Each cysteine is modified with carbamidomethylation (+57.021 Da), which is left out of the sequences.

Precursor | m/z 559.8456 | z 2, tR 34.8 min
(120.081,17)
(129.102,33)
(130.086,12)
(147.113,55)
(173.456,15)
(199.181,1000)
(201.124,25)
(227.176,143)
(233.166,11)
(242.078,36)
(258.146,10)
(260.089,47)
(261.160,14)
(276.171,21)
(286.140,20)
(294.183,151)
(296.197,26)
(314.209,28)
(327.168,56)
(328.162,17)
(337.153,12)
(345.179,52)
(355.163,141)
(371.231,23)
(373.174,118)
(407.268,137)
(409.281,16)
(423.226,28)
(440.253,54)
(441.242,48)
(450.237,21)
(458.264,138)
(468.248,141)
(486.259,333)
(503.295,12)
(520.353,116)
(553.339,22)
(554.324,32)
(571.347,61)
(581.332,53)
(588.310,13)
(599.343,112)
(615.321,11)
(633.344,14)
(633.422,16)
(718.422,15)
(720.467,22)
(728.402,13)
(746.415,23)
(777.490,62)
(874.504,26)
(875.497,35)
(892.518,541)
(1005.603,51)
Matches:
- LIN(+0.98)GSILIFK [very high, 99%]
Calculated mass: 1117.6747 Da; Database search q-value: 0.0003; Protein: N-acetylglucosamine-6-phosphate deacetylase (nagA, D5RCG4); Residues: 17-26
Labelled peaks: 120.081 -> imm(F), 129.102 -> y1-H2O+, 130.086 -> y1-NH3+, 147.113 -> y1+, 199.181 -> a2+, 201.124 -> SI internal, 227.176 -> b2+, 233.166 -> IF-CO internal, 242.078 -> N(+0.98)GS-H2O internal, 258.146 -> GSI internal, 260.089 -> N(+0.98)GS internal, 261.160 -> IF internal, 276.171 -> y2-H2O+, 286.140 -> IN(+0.98)G internal, 294.183 -> y2+, 314.209 -> a3+, 371.231 -> GSIL internal, 373.174 -> IN(+0.98)GS internal, 407.268 -> y3+, 458.264 -> a5+, 468.248 -> b5-H2O+, 486.259 -> b5+, 520.353 -> y4+, 571.347 -> a6+, 581.332 -> b6-H2O+, 599.343 -> b6+, 720.467 -> y6+, 777.490 -> y7+, 874.504 -> y8-H2O+, 875.497 -> y8-NH3+, 892.518 -> y8+, 1005.603 -> y9+

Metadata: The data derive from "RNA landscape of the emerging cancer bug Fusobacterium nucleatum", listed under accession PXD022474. Organism of origin: Fusobacterium nucleatum subsp. nucleatum ATCC 23726. The study maps the RNA landscape of Fusobacterium nucleatum and tests the regulatory sRNA FoxI by proteomics. Total protein or outer membrane fractions were analysed from bacteria carrying an empty vector, a FoxI overexpression plasmid, or a plasmid expressing the mutant FoxI-3C, with a gel region of interest analysed. The sample: strain: ATCC 23726. The digest was prepared with trypsin. The spectra come from Orbitrap Fusion, and fragmentation was by HCD.